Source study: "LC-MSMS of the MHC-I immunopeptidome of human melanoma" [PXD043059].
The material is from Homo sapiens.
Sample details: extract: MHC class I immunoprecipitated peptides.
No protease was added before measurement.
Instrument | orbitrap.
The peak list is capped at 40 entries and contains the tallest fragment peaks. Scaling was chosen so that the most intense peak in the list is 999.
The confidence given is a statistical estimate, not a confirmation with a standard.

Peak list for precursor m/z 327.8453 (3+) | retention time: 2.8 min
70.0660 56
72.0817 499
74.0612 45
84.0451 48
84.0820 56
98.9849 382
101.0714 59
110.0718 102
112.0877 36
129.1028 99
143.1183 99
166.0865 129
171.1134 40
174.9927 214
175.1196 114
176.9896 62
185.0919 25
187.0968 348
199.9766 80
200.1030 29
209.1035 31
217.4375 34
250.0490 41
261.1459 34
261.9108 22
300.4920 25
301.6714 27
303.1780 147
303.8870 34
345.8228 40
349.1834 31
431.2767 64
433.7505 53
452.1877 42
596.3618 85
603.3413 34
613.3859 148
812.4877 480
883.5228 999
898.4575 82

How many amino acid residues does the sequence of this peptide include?
Peptide length = 9 residues.

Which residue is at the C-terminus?
Arginine, written R.

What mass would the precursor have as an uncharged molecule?
980.514 Da, calculated as (m/z − 1.00728) × 3.

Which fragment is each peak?
175.1196 → y1 +R
303.1780 → y3 +AG
431.2767 → y4 +K
209.1035 → b2 +HA
452.1877 → b4 +EN
72.0817 → V immonium
84.0451 → E-H2O immonium
84.0820 → K-NH3 immonium
110.0718 → H immonium
112.0877 → R-NH3 immonium

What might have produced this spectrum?
- HAENVKAGR (prob. 95%)

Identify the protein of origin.
Radixin (RDX, P35241), residues 551 to 559.